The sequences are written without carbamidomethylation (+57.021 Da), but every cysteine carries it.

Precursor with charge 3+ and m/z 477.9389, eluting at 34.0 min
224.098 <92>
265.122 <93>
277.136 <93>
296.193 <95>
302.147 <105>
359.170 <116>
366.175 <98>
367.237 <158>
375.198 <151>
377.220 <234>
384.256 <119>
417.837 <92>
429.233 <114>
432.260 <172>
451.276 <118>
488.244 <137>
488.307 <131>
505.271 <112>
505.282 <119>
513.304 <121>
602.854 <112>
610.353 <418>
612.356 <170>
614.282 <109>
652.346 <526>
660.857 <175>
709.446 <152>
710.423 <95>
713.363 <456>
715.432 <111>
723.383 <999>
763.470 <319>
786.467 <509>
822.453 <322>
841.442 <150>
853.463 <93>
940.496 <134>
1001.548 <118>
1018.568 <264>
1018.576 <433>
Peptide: LDGKPVVAFQVMK
Estimated confidence: firm
Other contenders: n/a
Mods: none
Monoisotopic mass: 1430.7956 Da
Precursor mass error: -0.5 ppm
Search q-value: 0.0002
Order taken from the database: L1-K4, P5-V6, V11-K13
What each peak is: internal FQV (375.198), y3 (377.220), y4 (505.282), b6 (610.353), y5 (652.346), y6 (723.383), y7 (822.453), y9-NH3 (1001.548), y9 (1018.576)

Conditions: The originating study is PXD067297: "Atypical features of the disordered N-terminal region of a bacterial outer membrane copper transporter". Sample origin: Caulobacter vibrioides NA1000. The sample: strain: NA1000; medium: PYE. Enzyme: trypsin. MS/MS acquired on timsTOF Pro.